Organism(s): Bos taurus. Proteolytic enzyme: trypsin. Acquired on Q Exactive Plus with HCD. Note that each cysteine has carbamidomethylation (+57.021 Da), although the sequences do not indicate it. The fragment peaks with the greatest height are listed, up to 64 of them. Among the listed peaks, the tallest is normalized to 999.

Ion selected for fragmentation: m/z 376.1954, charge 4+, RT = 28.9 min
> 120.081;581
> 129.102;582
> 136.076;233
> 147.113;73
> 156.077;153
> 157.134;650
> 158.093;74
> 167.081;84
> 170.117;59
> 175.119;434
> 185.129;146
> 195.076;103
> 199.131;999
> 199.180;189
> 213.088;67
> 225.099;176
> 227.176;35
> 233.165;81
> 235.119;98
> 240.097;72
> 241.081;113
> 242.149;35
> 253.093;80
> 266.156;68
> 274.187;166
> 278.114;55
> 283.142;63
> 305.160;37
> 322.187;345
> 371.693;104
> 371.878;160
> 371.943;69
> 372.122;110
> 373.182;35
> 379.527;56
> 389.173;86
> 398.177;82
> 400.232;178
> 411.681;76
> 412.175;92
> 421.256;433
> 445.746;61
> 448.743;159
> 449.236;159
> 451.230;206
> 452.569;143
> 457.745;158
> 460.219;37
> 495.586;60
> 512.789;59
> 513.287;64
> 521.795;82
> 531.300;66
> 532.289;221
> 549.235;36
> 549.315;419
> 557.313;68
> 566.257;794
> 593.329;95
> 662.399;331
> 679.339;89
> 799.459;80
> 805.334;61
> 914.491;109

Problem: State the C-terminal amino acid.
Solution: R (arginine).

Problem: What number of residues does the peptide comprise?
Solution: Length: 12 residues.

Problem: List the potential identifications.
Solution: QEMAKN(+0.98)HLQFVR - 0.99

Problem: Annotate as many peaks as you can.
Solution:
- Imm-F, 120.081
- y1-NH3, 158.093
- y1, 175.119
- b2-H2O, 240.097
- b2-NH3, 241.081
- y2, 274.187
- parent-H2O++++, 371.693
- y9+++, 371.878
- parent-NH3++++, 371.943
- b3-NH3, 372.122
- y6++, 400.232
- b7-H2O++, 411.681
- b7-NH3++, 412.175
- y3, 421.256
- y7-NH3++, 449.236
- y7++, 457.745
- y8++, 521.795
- y4-NH3, 532.289
- y4, 549.315
- y9++, 557.313
- y5, 662.399
- y6, 799.459
- y7, 914.491

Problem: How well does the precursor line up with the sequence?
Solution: Error in ppm: +1.2 (calculated m/z 376.1950).

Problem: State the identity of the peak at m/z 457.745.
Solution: Identity of m/z 457.745: y7++ - the last 7 residues (NHLQFVR), charge 2+.

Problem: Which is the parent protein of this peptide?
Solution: Lengsin (LGSN, F1MZE0), residues 143 to 154.